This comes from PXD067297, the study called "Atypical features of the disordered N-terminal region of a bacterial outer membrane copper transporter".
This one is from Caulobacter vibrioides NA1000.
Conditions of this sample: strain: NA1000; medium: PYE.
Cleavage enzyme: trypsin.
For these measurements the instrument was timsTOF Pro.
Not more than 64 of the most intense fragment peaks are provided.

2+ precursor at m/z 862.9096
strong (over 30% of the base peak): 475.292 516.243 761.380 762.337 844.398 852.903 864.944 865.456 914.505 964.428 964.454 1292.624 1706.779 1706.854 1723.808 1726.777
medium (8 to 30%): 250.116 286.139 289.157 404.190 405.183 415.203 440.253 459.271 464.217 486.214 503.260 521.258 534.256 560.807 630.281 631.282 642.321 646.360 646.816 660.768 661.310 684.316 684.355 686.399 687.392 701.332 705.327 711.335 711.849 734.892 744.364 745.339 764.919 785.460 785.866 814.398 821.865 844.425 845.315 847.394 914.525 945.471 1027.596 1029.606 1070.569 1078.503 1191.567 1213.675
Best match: DGLFTNLTTGSDVN[Deamidated]NR (medium, 65%); else DGLFTNLTTGSDVNN[Deamidated]R (very low, 30%)
Localization is not certain.
Protein match: TonB-dependent receptor (CCNA_01042, A0A0H3C705)
Position in protein: 206-221
Species: Caulobacter vibrioides
Precursor neutral mass: 1723.805 Da
Assignments (first sequence): 286.139 b3, 289.157 y2, 404.190 y3, 415.203 b4-18, 503.260 y4, 516.243 b5-18, 534.256 b5, 630.281 b6-18, 631.282 b6-17, 646.816 y12^2+, 705.327 y6, 711.335 y13-18^2+, 744.364 b7-17, 761.380 b7, 762.337 y7, 844.425 b8-18, 945.471 b9-18, 964.428 y9, 1191.567 y11, 1292.624 y12